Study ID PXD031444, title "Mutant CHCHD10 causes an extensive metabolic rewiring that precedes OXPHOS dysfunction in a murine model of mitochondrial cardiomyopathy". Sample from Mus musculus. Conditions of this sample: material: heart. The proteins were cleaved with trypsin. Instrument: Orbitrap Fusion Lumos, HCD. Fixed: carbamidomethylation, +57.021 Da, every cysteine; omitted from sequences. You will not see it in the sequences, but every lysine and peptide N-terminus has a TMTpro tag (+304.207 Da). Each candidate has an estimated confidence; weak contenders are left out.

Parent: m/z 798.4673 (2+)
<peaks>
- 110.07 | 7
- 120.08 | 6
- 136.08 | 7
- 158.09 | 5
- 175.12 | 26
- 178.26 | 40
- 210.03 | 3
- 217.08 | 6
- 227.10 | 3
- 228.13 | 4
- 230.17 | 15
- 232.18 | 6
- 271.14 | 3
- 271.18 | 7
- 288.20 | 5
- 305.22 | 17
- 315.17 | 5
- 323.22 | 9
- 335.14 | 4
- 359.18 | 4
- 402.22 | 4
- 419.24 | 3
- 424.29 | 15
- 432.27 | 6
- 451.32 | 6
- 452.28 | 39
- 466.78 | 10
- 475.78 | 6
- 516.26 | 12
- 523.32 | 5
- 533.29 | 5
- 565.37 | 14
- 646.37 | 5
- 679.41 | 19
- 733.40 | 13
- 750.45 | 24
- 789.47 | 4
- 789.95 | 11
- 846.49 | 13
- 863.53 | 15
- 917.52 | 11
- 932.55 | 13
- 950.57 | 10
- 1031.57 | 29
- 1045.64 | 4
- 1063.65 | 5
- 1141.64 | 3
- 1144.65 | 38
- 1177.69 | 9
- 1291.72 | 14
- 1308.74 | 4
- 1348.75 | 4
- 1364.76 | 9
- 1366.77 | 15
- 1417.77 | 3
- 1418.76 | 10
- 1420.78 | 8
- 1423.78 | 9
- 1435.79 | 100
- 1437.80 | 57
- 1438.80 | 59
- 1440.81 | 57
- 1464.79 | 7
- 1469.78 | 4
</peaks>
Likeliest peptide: FLNALSLNMIR
Probability correct: 99%
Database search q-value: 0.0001; Protein: 3-hydroxyisobutyryl-CoA hydrolase, mitochondrial (Hibch, Q8QZS1); Protein positions: 55-65
Labelled peaks: {"y1": 175.12, "y2": 288.20, "y3": 419.24, "y4": 533.29, "y5": 646.37, "y6": 733.40, "y7": 846.49, "y8": 917.52, "y9": 1031.57, "y10": 1144.65, "b1": 452.28, "b2": 565.37, "b3": 679.41, "b4": 750.45, "b5": 863.53, "b6": 950.57, "b7": 1063.65, "b8": 1177.69, "b9": 1308.74, "y1-NH3": 158.09, "y2-NH3": 271.18, "y3-NH3": 402.22, "y4-NH3": 516.26, "b6-H2O": 932.55, "b7-H2O": 1045.64, "a1": 424.29, "prec-H2O++": 789.47, "prec-NH3++": 789.95, "internal LN": 228.13, "internal SLN": 315.17, "internal LNM": 359.18, "imm. F": 120.08, "intact tag": 305.22}